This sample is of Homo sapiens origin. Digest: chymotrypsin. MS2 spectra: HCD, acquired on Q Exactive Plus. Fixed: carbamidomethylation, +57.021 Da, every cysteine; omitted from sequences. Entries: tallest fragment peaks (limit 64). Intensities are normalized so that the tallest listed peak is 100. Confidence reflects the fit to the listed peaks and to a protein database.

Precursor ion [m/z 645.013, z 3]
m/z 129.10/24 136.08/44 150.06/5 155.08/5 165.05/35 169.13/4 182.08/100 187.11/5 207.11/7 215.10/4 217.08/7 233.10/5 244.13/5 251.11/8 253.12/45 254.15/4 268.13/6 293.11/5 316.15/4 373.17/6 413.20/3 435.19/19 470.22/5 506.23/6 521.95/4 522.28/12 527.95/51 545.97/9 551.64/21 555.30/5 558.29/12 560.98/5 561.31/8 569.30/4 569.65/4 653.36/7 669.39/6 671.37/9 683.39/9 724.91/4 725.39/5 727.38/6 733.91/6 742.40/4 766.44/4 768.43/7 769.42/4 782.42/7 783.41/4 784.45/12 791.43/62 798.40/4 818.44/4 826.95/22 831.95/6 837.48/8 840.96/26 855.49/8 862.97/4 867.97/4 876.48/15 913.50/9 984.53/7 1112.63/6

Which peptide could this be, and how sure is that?
KDEGKLLEAKGPVTDVAY
Estimated confidence: confident, 99%

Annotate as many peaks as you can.
182.08 is y1; 253.12 is y2; 244.13 is b2; 373.17 is b3; 558.29 is b5; 671.37 is b6; 784.45 is b7; 913.50 is b8; 984.53 is b9; 1112.63 is b10; 683.39 is b13^2; 733.91 is b14^2; 791.43 is b15^2; 840.96 is b16^2; 876.48 is b17^2; 653.36 is b6-18; 766.44 is b7-18; 724.91 is b14-18^2; 782.42 is b15-18^2; 831.95 is b16-18^2; 867.97 is b17-17^2; 155.08 is GP internal; 187.11 is DV-28 internal; 215.10 is DV internal; 217.08 is TD internal; 254.15 is GPV internal; 316.15 is VTD internal; 413.20 is PVTD internal; 136.08 is imm Y

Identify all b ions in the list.
b2, b3, b5, b6, b7, b8, b9, b10, b13, b14, b15, b16 and b17.

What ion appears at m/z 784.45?
m/z 784.45 is assigned as b7, that is, the first 7 residues (KDEGKLL), charge 1+.